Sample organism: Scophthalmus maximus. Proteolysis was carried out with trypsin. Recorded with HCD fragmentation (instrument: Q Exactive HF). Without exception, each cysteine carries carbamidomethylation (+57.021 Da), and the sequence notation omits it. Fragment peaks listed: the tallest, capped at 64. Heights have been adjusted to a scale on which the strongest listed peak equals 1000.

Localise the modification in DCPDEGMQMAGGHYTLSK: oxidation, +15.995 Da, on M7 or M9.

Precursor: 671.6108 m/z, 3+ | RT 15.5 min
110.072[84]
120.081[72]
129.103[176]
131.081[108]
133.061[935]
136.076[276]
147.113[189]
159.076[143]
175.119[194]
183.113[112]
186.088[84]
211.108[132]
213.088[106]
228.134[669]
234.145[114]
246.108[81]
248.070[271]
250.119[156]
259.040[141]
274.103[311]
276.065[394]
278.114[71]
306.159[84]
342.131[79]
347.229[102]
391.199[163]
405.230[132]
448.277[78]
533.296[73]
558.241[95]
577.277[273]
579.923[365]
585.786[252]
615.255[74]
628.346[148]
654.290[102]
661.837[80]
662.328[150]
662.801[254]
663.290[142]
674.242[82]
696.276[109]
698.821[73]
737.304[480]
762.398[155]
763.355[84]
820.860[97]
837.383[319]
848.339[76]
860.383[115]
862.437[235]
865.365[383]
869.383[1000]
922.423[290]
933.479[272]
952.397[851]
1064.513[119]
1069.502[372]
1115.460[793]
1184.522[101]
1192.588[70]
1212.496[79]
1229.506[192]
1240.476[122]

The location is M7: DCPDEGM[Oxidation]QMAGGHYTLSK. Evidence: y10 at 1064.513 and y11 at 1192.588. Fits M7. Does not fit M9.

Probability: 0.90
Other contenders: DCPDEGMQM[Oxidation]AGGHYTLSK (confidence 0.10)
Annotated peaks, taking the likeliest candidate: 110.072 = immonium H | 129.103 = y1-H2O | 136.076 = immonium Y | 147.113 = y1 | 186.088 = int. AGG | 234.145 = y2 | 248.070 = a2 | 276.065 = b2 | 342.131 = int. PDE | 347.229 = y3 | 448.277 = y4 | 579.923 = y16^3+ | 674.242 = int. PDEGM[Oxidation]Q | 698.821 = y13^2+ | 820.860 = y15^2+ | 837.383 = y16-CH4SO^2+ | 860.383 = y16-H2O^2+ | 862.437 = y8 | 869.383 = y16^2+ | 933.479 = y9 | 1064.513 = y10 | 1192.588 = y11